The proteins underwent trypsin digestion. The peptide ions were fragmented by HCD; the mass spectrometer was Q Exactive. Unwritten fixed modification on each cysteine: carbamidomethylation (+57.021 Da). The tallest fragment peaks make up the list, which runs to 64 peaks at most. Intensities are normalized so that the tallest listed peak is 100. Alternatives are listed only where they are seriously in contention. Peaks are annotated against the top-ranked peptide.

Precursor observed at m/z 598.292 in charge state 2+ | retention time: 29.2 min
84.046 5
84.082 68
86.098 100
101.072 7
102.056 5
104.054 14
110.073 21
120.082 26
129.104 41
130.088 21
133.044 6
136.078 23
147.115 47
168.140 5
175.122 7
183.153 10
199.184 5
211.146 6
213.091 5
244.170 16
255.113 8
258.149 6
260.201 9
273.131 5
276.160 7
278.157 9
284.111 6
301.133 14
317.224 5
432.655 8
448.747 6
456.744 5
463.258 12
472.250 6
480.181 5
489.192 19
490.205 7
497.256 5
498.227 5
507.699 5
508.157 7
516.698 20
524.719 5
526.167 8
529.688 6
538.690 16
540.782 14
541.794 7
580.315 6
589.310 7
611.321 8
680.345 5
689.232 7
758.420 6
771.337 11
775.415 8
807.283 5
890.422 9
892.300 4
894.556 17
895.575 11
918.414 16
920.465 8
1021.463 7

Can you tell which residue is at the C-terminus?
The residue is lysine (K).

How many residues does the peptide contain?
Number of residues: 9.

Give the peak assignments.
y1 147.115 | y2 278.157 | y8++ 540.782 | b4 498.227 | b5 611.321 | b6 771.337 | b7 918.414 | y1-H2O 129.104 | y1-NH3 130.088 | b2-NH3 255.113 | a7 890.422 | imm E-H2O 84.046 | imm K-NH3 84.082 | imm L/I 86.098 | imm E 102.056 | imm M 104.054 | imm F 120.082 | imm C(cam) 133.044

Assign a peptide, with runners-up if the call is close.
DRPEICFMK
Posterior probability: 98%

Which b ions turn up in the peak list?
b4, b5, b6 and b7.

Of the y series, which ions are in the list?
y1, y2 and y8.